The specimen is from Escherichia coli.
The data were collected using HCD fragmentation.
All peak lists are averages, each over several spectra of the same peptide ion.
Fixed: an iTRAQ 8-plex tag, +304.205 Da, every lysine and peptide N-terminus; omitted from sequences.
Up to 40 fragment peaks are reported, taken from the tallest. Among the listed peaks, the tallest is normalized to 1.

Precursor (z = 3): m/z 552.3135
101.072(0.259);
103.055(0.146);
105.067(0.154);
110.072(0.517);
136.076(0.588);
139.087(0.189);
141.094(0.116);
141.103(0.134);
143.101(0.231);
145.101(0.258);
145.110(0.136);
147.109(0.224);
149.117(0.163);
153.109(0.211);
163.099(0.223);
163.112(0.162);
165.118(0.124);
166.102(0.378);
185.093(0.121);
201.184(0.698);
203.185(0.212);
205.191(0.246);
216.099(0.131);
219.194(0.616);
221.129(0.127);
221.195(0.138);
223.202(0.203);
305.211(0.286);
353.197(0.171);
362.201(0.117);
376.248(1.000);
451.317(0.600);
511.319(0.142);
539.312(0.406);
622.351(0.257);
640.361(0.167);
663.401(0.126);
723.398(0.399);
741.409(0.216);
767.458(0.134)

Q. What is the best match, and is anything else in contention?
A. {"AYTTFSQTK": "firm, 99%"}

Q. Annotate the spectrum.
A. 376.25 (b1); 451.32 (y1); 136.08 (imm. Y); 539.31 (b2); 723.40 (b4-H2O); 305.21 (cleaved tag); 101.07 (imm. Q); 622.35 (b3-H2O); 741.41 (b4); 640.36 (b3); 511.32 (a2); 767.46 (y4); 663.40 (y3-NH3)

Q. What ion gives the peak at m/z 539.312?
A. It is b2 at m/z 539.312: the first 2 residues (AY), charge 1+.

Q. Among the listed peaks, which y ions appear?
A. y1 and y4.

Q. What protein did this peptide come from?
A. Ribonucleoside-diphosphate reductase 1 subunit beta (nrdB, P69924), residues 2 to 10.

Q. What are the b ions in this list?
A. b1, b2, b3 and b4.